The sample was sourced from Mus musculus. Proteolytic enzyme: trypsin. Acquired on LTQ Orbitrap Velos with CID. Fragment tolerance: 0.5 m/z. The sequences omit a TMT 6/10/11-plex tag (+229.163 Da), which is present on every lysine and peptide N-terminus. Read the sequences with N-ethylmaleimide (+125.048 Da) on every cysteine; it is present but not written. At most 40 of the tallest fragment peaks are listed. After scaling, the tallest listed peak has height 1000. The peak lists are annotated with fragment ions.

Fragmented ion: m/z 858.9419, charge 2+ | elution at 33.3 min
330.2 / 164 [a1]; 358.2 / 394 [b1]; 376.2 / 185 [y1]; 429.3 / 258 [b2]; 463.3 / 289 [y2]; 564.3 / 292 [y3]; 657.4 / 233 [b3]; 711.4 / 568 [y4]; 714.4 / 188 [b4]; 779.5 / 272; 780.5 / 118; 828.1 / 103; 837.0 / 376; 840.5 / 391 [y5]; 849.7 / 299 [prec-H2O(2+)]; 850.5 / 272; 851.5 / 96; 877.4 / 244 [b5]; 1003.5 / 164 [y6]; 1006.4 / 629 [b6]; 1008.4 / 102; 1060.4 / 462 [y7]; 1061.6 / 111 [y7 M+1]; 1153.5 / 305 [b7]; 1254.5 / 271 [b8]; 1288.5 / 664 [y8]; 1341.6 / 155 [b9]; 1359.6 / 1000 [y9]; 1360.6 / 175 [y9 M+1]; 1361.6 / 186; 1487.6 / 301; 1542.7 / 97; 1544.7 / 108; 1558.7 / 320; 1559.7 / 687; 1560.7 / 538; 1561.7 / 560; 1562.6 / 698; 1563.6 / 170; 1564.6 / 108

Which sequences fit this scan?
QACGYEFTSK - near certain, 99%

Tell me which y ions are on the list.
y1, y2, y3, y4, y5, y6, y7, y8 and y9.

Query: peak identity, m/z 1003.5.
Ion: y6. m/z: 1003.5. Corresponds to the last 6 residues (YEFTSK), charge 1+.